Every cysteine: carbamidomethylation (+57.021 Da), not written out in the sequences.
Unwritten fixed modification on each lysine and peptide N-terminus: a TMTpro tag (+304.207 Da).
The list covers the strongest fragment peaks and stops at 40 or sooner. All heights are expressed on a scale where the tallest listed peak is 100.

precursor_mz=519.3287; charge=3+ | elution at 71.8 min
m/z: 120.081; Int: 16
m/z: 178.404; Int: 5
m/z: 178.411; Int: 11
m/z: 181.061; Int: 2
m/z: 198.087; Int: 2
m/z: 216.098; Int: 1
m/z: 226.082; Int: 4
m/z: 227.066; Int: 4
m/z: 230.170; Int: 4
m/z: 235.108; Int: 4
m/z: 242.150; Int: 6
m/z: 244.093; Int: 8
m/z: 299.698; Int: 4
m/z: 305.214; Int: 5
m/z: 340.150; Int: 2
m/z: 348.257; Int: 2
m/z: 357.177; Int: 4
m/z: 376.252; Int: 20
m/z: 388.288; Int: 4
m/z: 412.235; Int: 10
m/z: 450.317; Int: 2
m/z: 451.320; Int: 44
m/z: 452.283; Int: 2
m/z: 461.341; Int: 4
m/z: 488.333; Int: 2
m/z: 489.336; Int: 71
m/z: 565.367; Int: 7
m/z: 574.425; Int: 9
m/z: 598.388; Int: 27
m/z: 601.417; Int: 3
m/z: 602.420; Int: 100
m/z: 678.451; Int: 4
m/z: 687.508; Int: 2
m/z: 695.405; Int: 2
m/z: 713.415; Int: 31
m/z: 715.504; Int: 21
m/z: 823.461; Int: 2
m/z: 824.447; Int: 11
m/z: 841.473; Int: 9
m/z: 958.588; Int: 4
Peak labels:
ion	m/z
y1+	451.32
y2+	598.39
y2++	299.70
y3+	713.42
y4+	841.47
b1+	376.25
b2+	489.34
b3+	602.42
b4+	715.50
b6+	958.59
y3-H2O+	695.41
y4-H2O+	823.46
y4-NH3+	824.45
y4-H2O++	412.24
a1+	348.26
a2+	461.34
a3+	574.43
a4+	687.51
internal-QD-CO	216.10
internal-IQ	242.15
internal-QD	244.09
internal-IQD	357.18
imm F	120.08
intact tag	305.21
Best candidate: ALIIQDFK 99%
Mods: only the fixed ones | Matched intensity: 87% | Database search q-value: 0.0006 | Protein match: Probable arginine--tRNA ligase, mitochondrial (RARS2, Q5T160) | Residues: 431-438 | Measured neutral mass: 1554.964 Da | Specificity: one end was not made by the enzyme

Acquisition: Sample: Homo sapiens. Sample conditions: strain: HCT116; material: cell lysate; extract: soluble fraction after 48-58 °C heat gradient; multiplexed treatments: water control, O-acetyl-ADP-ribose, ADP-ribose, nicotinamide, NAD, AMP (1 mM each). Protein digestion was performed with trypsin. Setup: Orbitrap Fusion Lumos, HCD.